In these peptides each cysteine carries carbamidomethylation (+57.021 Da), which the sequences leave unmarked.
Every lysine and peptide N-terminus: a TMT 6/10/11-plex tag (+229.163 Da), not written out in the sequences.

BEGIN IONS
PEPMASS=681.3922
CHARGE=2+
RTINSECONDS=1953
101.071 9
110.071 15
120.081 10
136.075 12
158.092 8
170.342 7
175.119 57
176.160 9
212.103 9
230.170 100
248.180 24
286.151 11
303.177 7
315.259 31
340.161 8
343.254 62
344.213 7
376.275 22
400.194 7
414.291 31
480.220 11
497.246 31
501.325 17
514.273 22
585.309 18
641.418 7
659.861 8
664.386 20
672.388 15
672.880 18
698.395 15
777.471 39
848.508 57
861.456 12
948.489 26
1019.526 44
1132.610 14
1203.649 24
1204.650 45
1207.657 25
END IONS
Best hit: LASYLAPNQR
Certainty: secure
Alternative assignments: n/a
Formula: C58[13C]4H101N16[15N]O17
Calculated mass: 1360.7666 Da
Precursor error: +2.4 ppm
Cleavages seen: 8 of 9
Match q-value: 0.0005
Identified fragments:
  101.071 imm. Q
  136.075 imm. Y
  158.092 y1-NH3
  175.119 y1
  212.103 internal PN
  230.170 intact tag
  286.151 y2-NH3
  303.177 y2
  315.259 a1
  340.161 internal PNQ
  343.254 b1
  400.194 y3-NH3
  414.291 b2
  497.246 y4-NH3
  501.325 b3
  514.273 y4
  585.309 y5
  664.386 b4
  672.388 parent-H2O 2+
  672.880 parent-NH3 2+
  698.395 y6
  777.471 b5
  848.508 b6
  861.456 y7
  948.489 y8
  1019.526 y9

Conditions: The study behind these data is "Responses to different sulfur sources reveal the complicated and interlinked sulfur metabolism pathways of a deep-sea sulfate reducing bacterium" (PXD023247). The sample comes from Oceanidesulfovibrio marinus. Experimental condition: run type: fraction series; strain: CS1; material: cells. Cleavage enzyme: trypsin. Acquisition details: instrument Q Exactive Plus, fragmentation HCD.